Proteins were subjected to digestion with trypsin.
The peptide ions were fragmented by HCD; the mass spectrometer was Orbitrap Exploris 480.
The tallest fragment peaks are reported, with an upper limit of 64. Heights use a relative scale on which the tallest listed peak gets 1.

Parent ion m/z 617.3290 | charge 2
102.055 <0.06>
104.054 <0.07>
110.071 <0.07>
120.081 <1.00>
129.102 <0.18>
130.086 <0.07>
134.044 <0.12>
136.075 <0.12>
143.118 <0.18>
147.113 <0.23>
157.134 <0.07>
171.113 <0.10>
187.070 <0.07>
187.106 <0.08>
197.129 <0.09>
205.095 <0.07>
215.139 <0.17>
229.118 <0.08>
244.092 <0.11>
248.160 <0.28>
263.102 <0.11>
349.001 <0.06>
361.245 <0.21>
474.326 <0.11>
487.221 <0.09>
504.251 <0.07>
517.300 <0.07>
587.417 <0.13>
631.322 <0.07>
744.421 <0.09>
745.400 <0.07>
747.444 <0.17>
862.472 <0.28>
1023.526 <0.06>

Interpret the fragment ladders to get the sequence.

A precursor at m/z 617.3290 with charge 2+ means a neutral mass of 1232.643 Da.

Stepping through the y ions from the C-terminus, beginning from water plus a proton (19.018):
y1 147.113: +128.095 = K
y2 248.160: +101.047 = T
y3 361.245: +113.085 = L/I
y4 474.326: +113.081 = L/I
y5 587.417: +113.091 = L/I
y6 747.444: +160.027 = C(+57.02)
y7 862.472: +115.028 = D
What is left from the last y ion to MH+: 371.18 = an unread stretch

Putting the steps together: [371.18]DC(cam)LLLTK. This is not a full sequence. L is written for L/I.

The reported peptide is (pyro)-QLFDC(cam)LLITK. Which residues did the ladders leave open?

- (pyro)-QLF: calculated 371.185, observed 371.18
Its calculated mass is 1232.647 Da, and the precursor gives 1232.643.

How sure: very strong, 99%
Fragment matches: y1 (147.113), y2 (248.160), y3 (361.245), y4 (474.326), y5 (587.417), y6 (747.444), y7 (862.472), b4 (487.221), y1-H2O (129.102), y1-NH3 (130.086), a2 (197.129), int(IT) (215.139), int(FD) (263.102), imm F (120.081)